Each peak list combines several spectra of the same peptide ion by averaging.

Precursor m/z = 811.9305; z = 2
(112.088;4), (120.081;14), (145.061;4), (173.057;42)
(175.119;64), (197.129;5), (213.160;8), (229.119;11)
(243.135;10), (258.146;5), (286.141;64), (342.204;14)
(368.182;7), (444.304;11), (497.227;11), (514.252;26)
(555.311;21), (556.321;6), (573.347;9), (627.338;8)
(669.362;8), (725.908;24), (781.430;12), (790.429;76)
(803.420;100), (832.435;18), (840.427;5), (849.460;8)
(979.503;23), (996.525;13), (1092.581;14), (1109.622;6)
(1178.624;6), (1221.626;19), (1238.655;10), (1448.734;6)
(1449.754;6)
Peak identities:
175.119,y1
444.304,y3
573.347,y4
849.460,y6
996.525,y7
1109.622,y8
555.311,y8^2
1238.655,y9
669.362,y10^2
725.908,y11^2
173.057,b1
286.141,b2
514.252,b4
627.338,b5
1448.734,b11
556.321,y4-NH3
832.435,y6-NH3
979.503,y7-NH3
1092.581,y8-NH3
1221.626,y9-NH3
145.061,a1
258.146,a2
803.420,p-NH3^2
213.160,int LV
229.119,int VE
243.135,int EL
342.204,int LVE
112.088,immonium R-NH3
120.081,immonium F
1449.754,b11 isotope
Putative IDs:
1. [Carbamyl]-ELVELFFEEIRR (confidence 0.99)
Molecular formula: C74H115N19O22 | Calculated monoisotopic mass: 1621.8464 Da | Share of listed intensity explained: 82% | Protein match: Integration host factor subunit alpha (ihfA, P0A6X7) | Protein positions: 25-36 | Taxon: Escherichia coli | Order taken from the database: F7-E8, I10-R11

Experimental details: The sample was taken from Escherichia coli. Ion dissociation was performed by HCD.